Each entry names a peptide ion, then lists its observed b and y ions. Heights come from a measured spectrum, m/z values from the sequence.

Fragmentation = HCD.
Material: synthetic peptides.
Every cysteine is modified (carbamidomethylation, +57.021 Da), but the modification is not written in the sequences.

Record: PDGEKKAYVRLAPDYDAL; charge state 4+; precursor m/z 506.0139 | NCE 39
132.102/1.00 "y(1)"
203.139/0.20 "y(2)"
213.087/0.47 "b(2)"
270.108/0.19 "b(3)"
297.152/0.03 "b(8) 3+"
328.174/0.05 "b(6) 2+"
363.693/0.05 "b(7) 2+"
382.208/0.02 "b(10) 3+"
399.151/0.34 "b(4)"
419.903/0.01 "b(11) 3+"
443.582/0.12 "b(12) 3+"
445.224/0.01 "b(8) 2+"
475.933/0.02 "b(13) 3+"
514.275/0.24 "b(14) 3+"
527.246/0.13 "b(5)"
572.809/0.10 "b(10) 2+"
629.351/0.11 "b(11) 2+"
655.341/0.07 "b(6)"
664.870/0.46 "b(12) 2+"
713.396/0.04 "b(13) 2+"
726.378/0.05 "b(7)"
770.910/0.66 "b(14) 2+"
852.441/0.05 "b(15) 2+"
889.441/0.02 "b(8)"
909.955/0.06 "b(16) 2+"
988.510/0.02 "b(9)"
1328.732/0.04 "b(12)"

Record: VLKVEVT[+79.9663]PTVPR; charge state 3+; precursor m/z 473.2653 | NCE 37
175.119/0.35 "y(1)"
186.124/0.04 "y(3) 2+"
213.160/0.19 "b(2)"
272.172/0.71 "y(2)"
285.174/0.30 "y(5) 2+"
334.721/0.05 "b(6) 2+"
341.255/0.15 "b(3)"
371.240/0.28 "y(3)"
440.323/0.12 "b(4)"
472.288/0.75 "y(4)"
569.341/1.00 "y(5)"
668.434/0.34 "b(6)"
849.448/0.07 "b(7)"

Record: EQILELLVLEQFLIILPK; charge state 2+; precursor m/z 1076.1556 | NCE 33
147.113/0.12 "y(1)"
244.166/1.00 "y(2)"
258.108/0.56 "b(2)"
357.250/0.56 "y(3)"
371.193/0.56 "b(3)"
470.334/0.28 "y(4)"
484.277/0.12 "b(4)"
583.418/0.12 "y(5)"
613.319/0.32 "b(5)"
726.403/0.40 "b(6)"
839.487/0.36 "b(7)"
938.556/0.32 "b(8)"
1051.640/0.12 "b(9)"
1100.671/0.36 "y(9)"
1213.755/0.56 "y(10)"
1312.824/0.36 "y(11)"
1425.908/0.12 "y(12)"

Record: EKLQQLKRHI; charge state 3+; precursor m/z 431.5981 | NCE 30
132.102/0.15 "y(1)"
258.145/0.02 "b(2)"
269.161/0.06 "y(2)"
277.182/0.02 "y(4) 2+"
333.724/0.03 "y(5) 2+"
397.753/0.06 "y(6) 2+"
425.262/0.08 "y(3)"
461.783/0.53 "y(7) 2+"
512.817/0.09 "b(8) 2+"
518.325/1.00 "y(8) 2+"
553.357/0.22 "y(4)"
581.346/0.52 "b(9) 2+"
582.372/0.19 "y(9) 2+"
666.441/0.08 "y(5)"
794.500/0.10 "y(6)"
922.558/0.04 "y(7)"

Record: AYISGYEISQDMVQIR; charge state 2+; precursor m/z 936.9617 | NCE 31
175.119/0.16 "y(1)"
235.108/0.56 "b(2)"
288.203/0.11 "y(2)"
348.192/0.13 "b(3)"
416.262/0.25 "y(3)"
435.224/0.08 "b(4)"
492.245/0.05 "b(5)"
515.330/0.11 "y(4)"
646.370/0.19 "y(5)"
655.309/0.07 "b(6)"
761.397/0.17 "y(6)"
784.351/0.11 "b(7)"
889.456/0.20 "y(7)"
897.435/0.04 "b(8)"
976.488/1.00 "y(8)"
984.467/0.01 "b(9)"
1089.572/0.51 "y(9)"
1218.615/0.46 "y(10)"
1381.678/0.15 "y(11)"
1438.699/0.24 "y(12)"
1525.732/0.31 "y(13)"
1638.816/0.03 "y(14)"

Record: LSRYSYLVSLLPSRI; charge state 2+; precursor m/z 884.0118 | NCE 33
357.224/0.04 "b(3)"
472.288/0.06 "y(4)"
783.954/0.02 "y(13) 2+"
785.488/0.06 "y(7)"
818.464/0.10 "b(14) 2+"
827.470/1.00 "y(14) 2+"
997.640/0.03 "y(9)"
1069.568/0.03 "b(9)"
1160.704/0.03 "y(10)"
1182.652/0.03 "b(10)"
1247.736/0.04 "y(11)"
1295.736/0.08 "b(11)"
1410.799/0.06 "y(12)"

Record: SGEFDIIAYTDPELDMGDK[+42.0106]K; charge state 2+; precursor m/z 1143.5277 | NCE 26
274.103/0.18 "b(3)"
317.218/0.15 "y(2)"
421.172/0.04 "b(4)"
489.267/0.17 "y(4)"
536.199/0.39 "b(5)"
620.307/0.19 "y(5)"
649.283/0.60 "b(6)"
735.334/0.17 "y(6)"
762.367/0.23 "b(7)"
833.404/0.30 "b(8)"
848.418/0.05 "y(7)"
996.467/0.18 "b(9)"
1074.514/1.00 "y(9)"
1189.541/0.36 "y(10)"
1212.542/0.05 "b(11)"
1290.588/0.58 "y(11)"
1453.651/0.65 "y(12)"
1524.689/0.94 "y(13)"
1637.773/0.45 "y(14)"

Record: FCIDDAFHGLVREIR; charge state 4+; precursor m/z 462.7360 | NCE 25
175.119/0.01 "y(1)"
288.203/0.02 "y(2)"
308.106/0.26 "b(2)"
327.198/0.07 "y(8) 3+"
376.221/0.04 "y(9) 3+"
399.900/0.10 "y(10) 3+"
421.190/0.01 "b(3)"
421.764/0.16 "y(7) 2+"
438.242/0.14 "y(11) 3+"
476.585/0.32 "y(12) 3+"
490.293/0.25 "y(8) 2+"
503.708/0.02 "b(8) 2+"
514.279/1.00 "y(13) 3+"
563.828/0.17 "y(9) 2+"
567.623/0.53 "y(14) 3+"
599.346/0.14 "y(10) 2+"
651.244/0.02 "b(5)"
656.860/0.32 "y(11) 2+"
714.373/0.83 "y(12) 2+"
722.281/0.02 "b(6)"
770.915/0.02 "y(13) 2+"

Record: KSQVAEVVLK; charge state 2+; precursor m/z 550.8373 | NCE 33
147.113/0.89 "y(1)"
216.134/0.14 "b(2)"
260.197/0.89 "y(2)"
322.174/0.05 "b(6) 2+"
344.193/0.07 "b(3)"
359.265/0.30 "y(3)"
371.708/0.05 "b(7) 2+"
421.243/0.04 "b(8) 2+"
443.261/0.14 "b(4)"
458.334/0.23 "y(4)"
514.298/0.07 "b(5)"
587.376/0.14 "y(5)"
643.341/0.44 "b(6)"
658.413/0.49 "y(6)"
742.409/0.86 "b(7)"
757.482/0.46 "y(7)"
841.478/0.82 "b(8)"
885.540/0.37 "y(8)"
954.562/0.28 "b(9)"
972.572/1.00 "y(9)"

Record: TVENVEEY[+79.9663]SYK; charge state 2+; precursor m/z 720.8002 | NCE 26
147.113/0.15 "y(1)"
201.123/0.84 "b(2)"
310.176/0.07 "y(2)"
330.166/0.30 "b(3)"
397.208/0.16 "y(3)"
444.209/0.17 "b(4)"
499.199/0.05 "y(7) 2+"
543.277/0.26 "b(5)"
620.742/0.37 "y(9) 2+"
640.238/0.25 "y(4)"
769.280/0.37 "y(5)"
898.323/0.92 "y(6)"
997.391/0.44 "y(7)"
1111.434/0.78 "y(8)"
1240.477/1.00 "y(9)"

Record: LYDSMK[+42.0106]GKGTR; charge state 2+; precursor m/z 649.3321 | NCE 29
175.119/0.12 "y(1)"
276.167/0.04 "y(2)"
277.155/0.22 "b(2)"
333.188/0.27 "y(3)"
344.709/0.04 "y(6) 2+"
392.182/0.14 "b(3)"
410.229/0.03 "y(7) 2+"
453.745/0.52 "y(8) 2+"
461.283/0.03 "y(4)"
479.214/0.05 "b(4)"
511.258/0.71 "y(9) 2+"
511.752/0.14 "b(9) 2+"
518.305/0.50 "y(5)"
592.790/0.63 "y(10) 2+"
688.410/0.41 "y(6)"
819.451/0.19 "y(7)"
906.483/0.34 "y(8)"
1021.510/1.00 "y(9)"
1022.498/0.24 "b(9)"
1184.573/0.15 "y(10)"

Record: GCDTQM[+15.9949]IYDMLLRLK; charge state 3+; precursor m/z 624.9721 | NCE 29
147.113/0.07 "y(1)"
218.059/0.26 "b(2)"
260.197/0.04 "y(2)"
333.086/0.06 "b(3)"
387.257/0.02 "y(6) 2+"
416.298/0.12 "y(3)"
434.134/0.03 "b(4)"
444.770/0.02 "y(7) 2+"
526.302/0.07 "y(8) 2+"
529.382/0.10 "y(4)"
582.844/0.03 "y(9) 2+"
642.466/0.09 "y(5)"
656.362/0.10 "y(10) 2+"
709.228/0.03 "b(6)"
720.391/0.12 "y(11) 2+"
770.915/0.27 "y(12) 2+"
773.507/0.13 "y(6)"
828.428/1.00 "y(13) 2+"
888.534/0.16 "y(7)"
1051.597/0.18 "y(8)"
1164.681/0.06 "y(9)"
1311.716/0.03 "y(10)"